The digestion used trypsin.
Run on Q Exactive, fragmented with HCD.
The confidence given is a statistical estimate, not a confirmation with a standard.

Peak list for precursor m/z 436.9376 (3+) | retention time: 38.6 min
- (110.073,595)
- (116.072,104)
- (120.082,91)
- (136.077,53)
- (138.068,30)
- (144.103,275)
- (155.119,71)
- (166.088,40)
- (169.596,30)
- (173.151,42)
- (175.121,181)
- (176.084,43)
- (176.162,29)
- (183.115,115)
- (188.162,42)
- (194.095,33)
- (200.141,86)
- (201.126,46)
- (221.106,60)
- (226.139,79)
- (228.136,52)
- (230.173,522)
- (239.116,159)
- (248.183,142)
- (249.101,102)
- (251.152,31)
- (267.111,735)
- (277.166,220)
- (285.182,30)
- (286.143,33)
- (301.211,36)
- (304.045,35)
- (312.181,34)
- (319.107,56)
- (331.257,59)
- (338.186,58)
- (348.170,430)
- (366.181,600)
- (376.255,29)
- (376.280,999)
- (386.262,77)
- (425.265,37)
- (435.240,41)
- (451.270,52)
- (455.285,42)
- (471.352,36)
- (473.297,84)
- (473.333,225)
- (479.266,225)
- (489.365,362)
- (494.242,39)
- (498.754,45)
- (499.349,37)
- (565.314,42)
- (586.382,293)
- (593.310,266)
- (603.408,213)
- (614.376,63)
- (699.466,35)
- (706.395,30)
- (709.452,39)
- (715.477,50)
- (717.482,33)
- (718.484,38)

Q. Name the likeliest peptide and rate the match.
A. HEVININLK[TMT6plex], 0.99

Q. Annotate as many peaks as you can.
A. 376.280 y1 | 489.365 y2 | 603.408 y3 | 267.111 b2 | 366.181 b3 | 479.266 b4 | 593.310 b5 | 706.395 b6 | 471.352 y2-H2O | 586.382 y3-NH3 | 699.466 y4-NH3 | 249.101 b2-H2O | 348.170 b3-H2O | 239.116 a2 | 338.186 a3 | 451.270 a4 | 565.314 a5 | 200.141 internal IN-CO | 228.136 internal IN | 110.073 immonium H | 230.173 tag ion

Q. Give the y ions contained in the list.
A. y1, y2 and y3.

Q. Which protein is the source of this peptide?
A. Glutathione S-transferase omega-1 (Gsto1, O09131, Mus musculus), residues 49 to 57; the same sequence is also encoded elsewhere (other genes: 1).

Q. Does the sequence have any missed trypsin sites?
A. None.

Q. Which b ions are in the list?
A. b2, b3, b4, b5 and b6.